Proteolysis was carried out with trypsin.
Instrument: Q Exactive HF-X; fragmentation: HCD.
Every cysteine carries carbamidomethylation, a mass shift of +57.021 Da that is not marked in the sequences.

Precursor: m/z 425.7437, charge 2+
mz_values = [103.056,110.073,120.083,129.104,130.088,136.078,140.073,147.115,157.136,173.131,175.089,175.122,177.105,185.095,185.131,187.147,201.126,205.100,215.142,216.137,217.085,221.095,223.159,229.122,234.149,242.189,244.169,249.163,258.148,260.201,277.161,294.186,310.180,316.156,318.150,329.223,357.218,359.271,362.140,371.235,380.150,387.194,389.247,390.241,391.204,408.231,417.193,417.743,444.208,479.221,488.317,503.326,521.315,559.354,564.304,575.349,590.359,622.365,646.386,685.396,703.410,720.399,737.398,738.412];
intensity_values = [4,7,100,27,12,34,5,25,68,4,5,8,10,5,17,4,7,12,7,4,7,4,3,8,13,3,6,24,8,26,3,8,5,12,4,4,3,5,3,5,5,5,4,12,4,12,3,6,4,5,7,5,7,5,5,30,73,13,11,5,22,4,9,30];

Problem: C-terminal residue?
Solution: K (lysine).

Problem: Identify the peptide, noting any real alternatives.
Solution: FGSAVEIK
Probability correct: 99%

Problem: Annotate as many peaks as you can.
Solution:
Imm-F: 120.083
y1-H2O+: 129.104
y1-NH3+: 130.088
y1+: 147.115
a2+: 177.105
b2+: 205.100
y2-H2O+: 242.189
int SAV: 258.148
y2+: 260.201
y3-H2O+: 371.235
int SAVE: 387.194
y3+: 389.247
y4+: 488.317
y5+: 559.354
y6+: 646.386
y7-H2O+: 685.396
y7+: 703.410

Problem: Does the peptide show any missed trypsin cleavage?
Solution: There are none.

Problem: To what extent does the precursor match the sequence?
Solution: The theoretical value, m/z 425.7371, yields a relative error of +15.5 ppm.

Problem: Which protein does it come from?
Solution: Chromosome partitioning protein ParB (parB, A0A1D2LMS2, Brochothrix thermosphacta), residues 249 to 256.

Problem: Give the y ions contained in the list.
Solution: y1, y2, y3, y4, y5, y6 and y7.